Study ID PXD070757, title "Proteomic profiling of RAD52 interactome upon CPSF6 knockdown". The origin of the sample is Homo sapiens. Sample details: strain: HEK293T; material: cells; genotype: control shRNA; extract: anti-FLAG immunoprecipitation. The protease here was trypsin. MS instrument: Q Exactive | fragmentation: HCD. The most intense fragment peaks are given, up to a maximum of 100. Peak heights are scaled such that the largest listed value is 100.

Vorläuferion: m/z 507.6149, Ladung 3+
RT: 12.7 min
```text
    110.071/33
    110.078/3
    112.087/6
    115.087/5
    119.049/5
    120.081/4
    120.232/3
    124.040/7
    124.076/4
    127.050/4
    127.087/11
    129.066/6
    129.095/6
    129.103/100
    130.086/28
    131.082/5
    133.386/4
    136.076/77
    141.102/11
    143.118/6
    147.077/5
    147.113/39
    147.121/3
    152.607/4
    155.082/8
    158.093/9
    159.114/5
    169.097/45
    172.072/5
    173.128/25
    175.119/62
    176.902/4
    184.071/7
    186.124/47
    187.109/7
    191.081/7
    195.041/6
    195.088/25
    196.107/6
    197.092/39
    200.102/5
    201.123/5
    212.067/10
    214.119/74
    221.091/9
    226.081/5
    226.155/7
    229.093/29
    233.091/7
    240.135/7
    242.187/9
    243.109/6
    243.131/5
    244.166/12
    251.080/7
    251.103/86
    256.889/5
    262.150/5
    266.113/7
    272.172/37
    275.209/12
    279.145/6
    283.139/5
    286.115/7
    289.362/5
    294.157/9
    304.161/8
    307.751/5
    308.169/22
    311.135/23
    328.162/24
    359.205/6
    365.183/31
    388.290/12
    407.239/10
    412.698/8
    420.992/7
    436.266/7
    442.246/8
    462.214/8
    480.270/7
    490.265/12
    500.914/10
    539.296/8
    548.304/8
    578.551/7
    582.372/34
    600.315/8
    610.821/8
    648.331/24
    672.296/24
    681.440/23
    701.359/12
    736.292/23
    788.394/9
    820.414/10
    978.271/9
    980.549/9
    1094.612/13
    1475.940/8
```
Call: VNNVNGNQVGHLKK (prob. 0.99)
PTMs: none
Chemical formula: C64H109N23O20
Precursor mass error: +0.6 ppm
Backbone bonds with an ion: 9 of 13
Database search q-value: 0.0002
From protein: Helicase-like transcription factor (HLTF, Q14527)
Observed mass: 1519.823 Da
Peak assignments: 129.103 [y1-H2O+], 214.119 [b2+], 186.124 [a2+], 147.113 [y1+], 197.092 [b2-NH3+], 582.372 [y5+], 110.071 [imm H], 130.086 [y1-NH3+], 328.162 [b3+], 311.135 [b3-NH3+], 681.440 [y6+], 308.169 [int GHL], 1094.612 [y10+], 275.209 [y2+], 388.290 [y3+], 407.239 [int VGHL], 294.157 [int VGH], 980.549 [y9+], 539.296 [y10-NH3++], 436.266 [int GHLK], 286.115 [int NGN], 196.107 [b2-H2O+]